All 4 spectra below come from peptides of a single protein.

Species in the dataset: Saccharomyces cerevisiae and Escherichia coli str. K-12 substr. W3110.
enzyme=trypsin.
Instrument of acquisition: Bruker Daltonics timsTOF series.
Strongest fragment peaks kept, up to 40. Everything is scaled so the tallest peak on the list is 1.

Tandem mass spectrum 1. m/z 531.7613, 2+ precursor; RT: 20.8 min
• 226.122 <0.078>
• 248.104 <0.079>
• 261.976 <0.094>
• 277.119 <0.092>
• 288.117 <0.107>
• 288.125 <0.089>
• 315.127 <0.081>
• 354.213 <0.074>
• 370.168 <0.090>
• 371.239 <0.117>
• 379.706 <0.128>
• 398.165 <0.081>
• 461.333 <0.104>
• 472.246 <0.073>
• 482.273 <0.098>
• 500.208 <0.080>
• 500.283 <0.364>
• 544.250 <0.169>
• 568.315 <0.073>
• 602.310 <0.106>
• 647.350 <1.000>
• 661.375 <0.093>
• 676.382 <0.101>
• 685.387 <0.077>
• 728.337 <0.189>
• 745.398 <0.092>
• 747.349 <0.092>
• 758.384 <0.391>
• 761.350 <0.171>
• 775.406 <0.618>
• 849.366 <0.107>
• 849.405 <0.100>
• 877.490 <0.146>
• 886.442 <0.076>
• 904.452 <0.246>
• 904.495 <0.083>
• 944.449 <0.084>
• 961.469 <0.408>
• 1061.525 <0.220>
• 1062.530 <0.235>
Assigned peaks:
| m/z | ion |
|---|---|
| 371.239 | y3 +RPV |
| 500.283 | y4 +E |
| 647.350 | y5 +F |
| 775.406 | y6 +Q |
| 904.452 | y7 +E |
| 961.469 | y8 +G |
| 288.117 | b3 +TGE |
| 354.213 | y3-NH3 |
| 482.273 | y4-H2O |
| 758.384 | y6-NH3 |
| 886.442 | y7-H2O |
| 944.449 | y8-NH3 |
| 398.165 | b4-H2O |
| 277.119 | internal FE |
| 315.127 | internal GEQ |
Proposed peptides:
1. TGEQFERPV (0.99)

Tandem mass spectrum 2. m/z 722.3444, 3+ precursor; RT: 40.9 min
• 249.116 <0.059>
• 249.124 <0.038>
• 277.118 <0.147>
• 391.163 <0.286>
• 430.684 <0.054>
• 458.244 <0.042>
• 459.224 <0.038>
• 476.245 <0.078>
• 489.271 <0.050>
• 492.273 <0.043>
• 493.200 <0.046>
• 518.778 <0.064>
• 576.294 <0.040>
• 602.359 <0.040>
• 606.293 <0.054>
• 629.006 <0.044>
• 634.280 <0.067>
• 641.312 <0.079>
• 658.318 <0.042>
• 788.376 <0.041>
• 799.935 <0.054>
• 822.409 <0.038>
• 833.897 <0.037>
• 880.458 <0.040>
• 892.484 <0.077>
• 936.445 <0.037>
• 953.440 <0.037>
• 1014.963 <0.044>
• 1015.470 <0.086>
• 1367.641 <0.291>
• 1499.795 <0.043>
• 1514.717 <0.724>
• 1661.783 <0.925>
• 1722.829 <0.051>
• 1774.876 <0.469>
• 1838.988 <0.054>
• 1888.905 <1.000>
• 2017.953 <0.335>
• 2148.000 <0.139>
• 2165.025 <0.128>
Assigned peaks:
| m/z | ion |
|---|---|
| 489.271 | y5 |
| 602.359 | y6 +L |
| 880.458 | y8 +YD |
| 518.778 | y9(2+) +R |
| 576.294 | y10(2+) +D |
| 1367.641 | y12 +SE |
| 1514.717 | y13 +F |
| 1661.783 | y14 +F |
| 1774.876 | y15 +L |
| 1888.905 | y16 +N |
| 2017.953 | y17 +E |
| 277.118 | b2 +FE |
| 391.163 | b3 +N |
| 936.445 | y16-NH3(2+) |
| 634.280 | b5-NH3 |
| 249.124 | a2 |
| 2165.025 | precursor |
Proposed peptides:
1. FENLFFSEDRYDLSAVGR (0.99)

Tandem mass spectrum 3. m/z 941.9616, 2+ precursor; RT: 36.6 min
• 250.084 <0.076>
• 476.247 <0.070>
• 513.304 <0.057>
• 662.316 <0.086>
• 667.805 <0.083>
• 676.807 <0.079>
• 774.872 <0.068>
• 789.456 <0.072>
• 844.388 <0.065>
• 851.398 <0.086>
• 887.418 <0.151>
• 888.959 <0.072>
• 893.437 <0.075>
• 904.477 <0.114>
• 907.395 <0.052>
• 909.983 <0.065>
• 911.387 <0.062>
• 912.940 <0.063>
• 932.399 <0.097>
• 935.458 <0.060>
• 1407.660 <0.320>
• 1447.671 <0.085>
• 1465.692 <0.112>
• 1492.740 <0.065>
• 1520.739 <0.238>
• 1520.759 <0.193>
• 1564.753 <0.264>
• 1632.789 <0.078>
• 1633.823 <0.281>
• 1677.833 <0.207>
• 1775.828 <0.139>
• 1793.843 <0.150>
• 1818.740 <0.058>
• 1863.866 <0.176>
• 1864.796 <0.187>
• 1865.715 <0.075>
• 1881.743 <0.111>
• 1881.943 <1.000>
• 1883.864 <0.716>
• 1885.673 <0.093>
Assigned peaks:
| m/z | ion |
|---|---|
| 250.084 | y2 +C(+57.02)A |
| 476.247 | y4 +LI |
| 662.316 | y6 +GE |
| 513.304 | b5 |
| 789.456 | b7 +YI |
| 904.477 | b8 +D |
| 1407.660 | b13 |
| 1520.739 | b14 +L |
| 1633.823 | b15 +I |
| 1793.843 | b16 +C(+57.02) |
| 1775.828 | b16-H2O |
| 1492.740 | a14 |
Proposed peptides:
1. VVAKDYIDESTGELIC(+57.02)A (0.99)

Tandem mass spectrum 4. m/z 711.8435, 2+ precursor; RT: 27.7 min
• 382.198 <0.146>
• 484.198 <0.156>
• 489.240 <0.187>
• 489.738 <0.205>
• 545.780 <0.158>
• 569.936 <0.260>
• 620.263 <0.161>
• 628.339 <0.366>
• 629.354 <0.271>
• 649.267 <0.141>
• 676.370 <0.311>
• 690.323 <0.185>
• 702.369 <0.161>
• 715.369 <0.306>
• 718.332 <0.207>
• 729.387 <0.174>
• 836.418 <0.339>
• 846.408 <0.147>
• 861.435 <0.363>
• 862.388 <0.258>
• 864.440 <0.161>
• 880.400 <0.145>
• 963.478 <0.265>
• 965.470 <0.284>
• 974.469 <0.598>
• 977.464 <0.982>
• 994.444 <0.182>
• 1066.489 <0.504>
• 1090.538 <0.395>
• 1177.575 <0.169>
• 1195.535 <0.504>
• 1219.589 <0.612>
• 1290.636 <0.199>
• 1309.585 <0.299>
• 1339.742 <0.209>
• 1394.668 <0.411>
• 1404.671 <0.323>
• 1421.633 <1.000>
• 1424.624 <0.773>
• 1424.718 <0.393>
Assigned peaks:
| m/z | ion |
|---|---|
| 1309.585 | y12 |
| 628.339 | b6 |
| 715.369 | b7 +S |
| 977.464 | b9 +FD |
| 489.240 | b9(2+) |
| 1090.538 | b10 +I |
| 545.780 | b10(2+) |
| 1219.589 | b11 +E |
| 1290.636 | b12 +A |
| 489.738 | b9(2+) isotope |
Proposed peptides:
1. LRGETASFDIEAN (0.99)

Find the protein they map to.
DNA-directed RNA polymerase subunit beta (rpoB, P0A8V4, Escherichia coli).

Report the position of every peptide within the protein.
LRGETASFDIEAN (246-258), VVAKDYIDESTGELICA (296-312), FENLFFSEDRYDLSAVGR (385-402), TGEQFERPV (1217-1225).

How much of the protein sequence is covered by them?
57 of the 1342 residues, or 4%.